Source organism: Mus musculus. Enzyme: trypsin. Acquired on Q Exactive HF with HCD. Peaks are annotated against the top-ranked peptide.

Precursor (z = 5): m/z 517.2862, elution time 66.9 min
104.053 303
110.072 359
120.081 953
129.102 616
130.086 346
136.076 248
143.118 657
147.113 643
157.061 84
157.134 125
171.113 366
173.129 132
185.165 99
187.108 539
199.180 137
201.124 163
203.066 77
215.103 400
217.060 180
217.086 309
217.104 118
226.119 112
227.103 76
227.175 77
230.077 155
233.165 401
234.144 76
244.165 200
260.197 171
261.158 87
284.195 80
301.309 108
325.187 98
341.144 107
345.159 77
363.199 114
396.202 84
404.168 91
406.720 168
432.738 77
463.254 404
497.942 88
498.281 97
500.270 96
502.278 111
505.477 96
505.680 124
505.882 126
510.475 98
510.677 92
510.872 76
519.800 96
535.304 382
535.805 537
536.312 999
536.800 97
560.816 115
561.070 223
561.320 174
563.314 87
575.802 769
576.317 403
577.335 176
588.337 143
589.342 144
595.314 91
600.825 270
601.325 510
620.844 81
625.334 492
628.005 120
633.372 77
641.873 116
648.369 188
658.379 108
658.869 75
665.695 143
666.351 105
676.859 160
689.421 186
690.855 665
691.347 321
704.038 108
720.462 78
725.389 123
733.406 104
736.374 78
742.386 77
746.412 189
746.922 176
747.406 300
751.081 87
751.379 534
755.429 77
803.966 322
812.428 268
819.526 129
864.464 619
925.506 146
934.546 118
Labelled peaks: 147.113 is y1; 260.197 is y2; 588.337 is y5; 725.389 is y6; 363.199 is y6++; 812.428 is y7; 406.720 is y7++; 925.506 is y8; 463.254 is y8++; 519.800 is y9++; 633.372 is y11++; 746.412 is y13++; 497.942 is y13+++; 230.077 is b2; 665.695 is b17+++; 129.102 is y1-H2O; 130.086 is y1-NH3; 110.072 is imm(H); 498.281 is y13+++ iso1
Ranked matches:
#1 NDIVHRDIKPENLLISHNDVLK [90%]
Modified residues: none
Molecular formula: C113H188N34O35
Mass error: -1.2 ppm
Source protein: Cyclin-dependent kinase-like 5 (Cdkl5, Q3UTQ8)
Residues: 129-150
Measured neutral mass: 2581.395 Da
Order not fixed by the main ion series: N1-D2, I3-K9, P10-E11, N12-L13, N18-V20